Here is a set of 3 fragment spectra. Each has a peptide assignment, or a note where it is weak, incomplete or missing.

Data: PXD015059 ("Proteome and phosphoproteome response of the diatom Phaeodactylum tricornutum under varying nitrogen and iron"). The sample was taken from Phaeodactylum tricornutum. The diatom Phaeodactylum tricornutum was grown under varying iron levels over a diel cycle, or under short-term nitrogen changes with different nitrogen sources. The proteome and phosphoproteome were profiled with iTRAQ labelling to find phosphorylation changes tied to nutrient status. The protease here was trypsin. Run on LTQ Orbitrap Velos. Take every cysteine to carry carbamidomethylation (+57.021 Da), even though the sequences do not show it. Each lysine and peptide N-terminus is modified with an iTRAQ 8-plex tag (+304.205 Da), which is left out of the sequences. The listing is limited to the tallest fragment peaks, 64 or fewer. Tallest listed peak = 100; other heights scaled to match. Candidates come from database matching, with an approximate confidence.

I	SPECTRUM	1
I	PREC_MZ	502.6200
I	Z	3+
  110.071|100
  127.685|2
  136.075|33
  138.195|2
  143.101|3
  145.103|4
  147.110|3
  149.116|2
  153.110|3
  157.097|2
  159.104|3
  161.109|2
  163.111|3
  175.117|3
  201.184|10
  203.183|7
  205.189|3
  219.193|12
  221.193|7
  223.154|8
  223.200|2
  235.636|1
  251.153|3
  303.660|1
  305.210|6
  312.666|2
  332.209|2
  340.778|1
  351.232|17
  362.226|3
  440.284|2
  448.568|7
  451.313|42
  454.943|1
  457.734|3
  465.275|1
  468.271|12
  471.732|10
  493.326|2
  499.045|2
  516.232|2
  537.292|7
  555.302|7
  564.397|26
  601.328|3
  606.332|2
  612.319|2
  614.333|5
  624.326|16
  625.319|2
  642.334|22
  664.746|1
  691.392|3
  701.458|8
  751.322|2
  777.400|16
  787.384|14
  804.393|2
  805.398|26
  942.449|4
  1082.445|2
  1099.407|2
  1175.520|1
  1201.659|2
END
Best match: YSSYHIK 99%
PTMs: only the fixed ones
Calculated monoisotopic mass: 1504.8499 Da
From protein: Nitrate/nitrite transporter (PTTT1_LOCUS48196, A0A8J9X9F9)
Precursor neutral mass: 1504.838 Da
Matched peaks: 110.071: imm H, 451.313: y1, 136.075: imm Y, 564.397: y2, 805.398: b4, 642.334: b3, 351.232: y3 2+, 624.326: b3-H2O, 777.400: a4, 787.384: b4-H2O, 468.271: b1, 471.732: b5 2+, 701.458: y3, 537.292: b2-H2O, 555.302: b2, 305.210: intact tag, 614.333: a3, 942.449: b5, 440.284: a1

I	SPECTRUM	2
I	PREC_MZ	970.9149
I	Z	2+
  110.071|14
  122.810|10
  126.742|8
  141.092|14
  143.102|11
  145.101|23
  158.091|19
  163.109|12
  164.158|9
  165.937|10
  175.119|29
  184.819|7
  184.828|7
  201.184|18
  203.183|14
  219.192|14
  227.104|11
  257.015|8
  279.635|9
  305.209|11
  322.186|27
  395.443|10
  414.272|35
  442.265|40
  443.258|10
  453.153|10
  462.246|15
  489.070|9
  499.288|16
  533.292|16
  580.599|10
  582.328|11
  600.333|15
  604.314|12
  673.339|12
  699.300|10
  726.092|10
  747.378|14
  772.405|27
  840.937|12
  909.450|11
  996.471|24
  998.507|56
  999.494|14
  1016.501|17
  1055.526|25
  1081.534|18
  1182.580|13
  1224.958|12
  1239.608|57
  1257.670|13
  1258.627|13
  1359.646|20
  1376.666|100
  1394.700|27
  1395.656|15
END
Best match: HGTM(ox)PEVS(ph)AAAS(ph)FR 80%; else HGT(ph)M(ox)PEVSAAAS(ph)FR 15%
Too few site-determining ions to place the modification firmly.
From protein: Nitrate/nitrite transporter (PTTT1_LOCUS48196, A0A8J9X9F9)
Precursor neutral mass: 1939.815 Da
Matched peaks, assuming the first: 442.265: b1, 414.272: a1, 175.119: y1, 322.186: y2, 158.091: y1-NH3, 533.292: y5-H3PO4, 499.288: b2, 462.246: y4-H3PO4, 600.333: b3, 110.071: imm H, 747.378: b4, 604.314: y6-H3PO4, 305.209: intact tag, 582.328: b3-H2O

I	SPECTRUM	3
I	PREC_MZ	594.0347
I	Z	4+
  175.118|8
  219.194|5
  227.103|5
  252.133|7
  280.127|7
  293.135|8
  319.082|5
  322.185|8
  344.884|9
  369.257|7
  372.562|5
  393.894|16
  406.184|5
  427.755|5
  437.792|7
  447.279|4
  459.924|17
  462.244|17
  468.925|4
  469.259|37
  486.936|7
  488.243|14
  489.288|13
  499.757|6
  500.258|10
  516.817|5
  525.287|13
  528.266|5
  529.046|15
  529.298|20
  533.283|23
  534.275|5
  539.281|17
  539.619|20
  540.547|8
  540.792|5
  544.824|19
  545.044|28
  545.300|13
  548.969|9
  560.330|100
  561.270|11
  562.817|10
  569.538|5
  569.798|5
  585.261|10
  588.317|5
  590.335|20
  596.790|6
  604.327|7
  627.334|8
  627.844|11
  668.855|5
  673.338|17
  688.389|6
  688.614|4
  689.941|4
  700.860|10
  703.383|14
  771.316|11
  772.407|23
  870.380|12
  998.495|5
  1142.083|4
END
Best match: KHGTM(ox)PEVS(ph)AAAS(ph)FR 99%
PTMs: oxidation on M5, phosphorylation on S9 and phosphorylation on S13
Calculated monoisotopic mass: 2372.1211 Da
From protein: Nitrate/nitrite transporter (PTTT1_LOCUS48196, A0A8J9X9F9)
Precursor neutral mass: 2372.110 Da
Matched peaks: 469.259: b7 3+, 533.283: y5-H3PO4, 590.335: b5 2+, 462.244: y4-H3PO4, 393.894: b5 3+, 703.383: b7 2+, 870.380: y8-H3PO4, 771.316: y7-H3PO4, 344.884: b4 3+, 175.118: y1, 322.185: y2, 369.257: b1 2+, 437.792: b2 2+, 569.538: parent-H3PO4 4+, 516.817: b4 2+